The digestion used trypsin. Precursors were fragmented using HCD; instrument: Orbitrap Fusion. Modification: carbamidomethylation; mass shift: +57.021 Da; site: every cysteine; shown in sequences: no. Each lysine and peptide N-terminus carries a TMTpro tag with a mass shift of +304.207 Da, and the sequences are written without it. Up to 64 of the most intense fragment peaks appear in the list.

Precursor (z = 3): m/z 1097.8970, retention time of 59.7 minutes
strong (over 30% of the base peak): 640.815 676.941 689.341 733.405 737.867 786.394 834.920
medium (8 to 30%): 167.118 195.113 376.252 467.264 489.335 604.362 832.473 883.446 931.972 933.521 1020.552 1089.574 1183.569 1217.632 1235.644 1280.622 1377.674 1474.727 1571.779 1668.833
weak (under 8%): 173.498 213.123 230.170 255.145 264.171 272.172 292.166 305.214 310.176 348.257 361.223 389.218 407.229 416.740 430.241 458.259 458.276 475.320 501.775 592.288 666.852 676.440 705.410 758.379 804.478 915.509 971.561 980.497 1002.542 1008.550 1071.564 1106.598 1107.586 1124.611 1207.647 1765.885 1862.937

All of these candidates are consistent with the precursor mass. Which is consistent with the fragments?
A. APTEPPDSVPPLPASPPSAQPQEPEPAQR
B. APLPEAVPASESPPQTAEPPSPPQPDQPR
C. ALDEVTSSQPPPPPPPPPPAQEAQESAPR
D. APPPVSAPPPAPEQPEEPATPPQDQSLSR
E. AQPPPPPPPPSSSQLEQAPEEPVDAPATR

The peptide is ALDEVTSSQPPPPPPPPPPAQEAQESAPR (C).

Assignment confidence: 99%
Marked peaks: [(167.118, "PP-CO internal"), (195.113, "PP internal"), (255.145, "y2-NH3"), (272.172, "y2"), (292.166, "PPP internal"), (305.214, "cleaved tag"), (348.257, "a1"), (376.252, "b1"), (389.218, "PPPP internal"), (430.241, "y4"), (489.335, "b2"), (592.288, "y11^2+"), (604.362, "b3"), (640.815, "y12^2+"), (689.341, "y13^2+"), (705.410, "a4"), (733.405, "b4"), (737.867, "y14^2+"), (758.379, "y7"), (786.394, "y15^2+"), (804.478, "a5"), (832.473, "b5"), (834.920, "y16^2+"), (883.446, "y17^2+"), (915.509, "b6-H2O"), (931.972, "y18^2+"), (933.521, "b6"), (980.497, "y19^2+"), (1002.542, "b7-H2O"), (1020.552, "b7"), (1089.574, "b8-H2O"), (1107.586, "b8"), (1183.569, "y11"), (1207.647, "a9"), (1217.632, "b9-H2O"), (1235.644, "b9"), (1280.622, "y12"), (1377.674, "y13"), (1474.727, "y14"), (1571.779, "y15"), (1668.833, "y16"), (1765.885, "y17"), (1862.937, "y18")]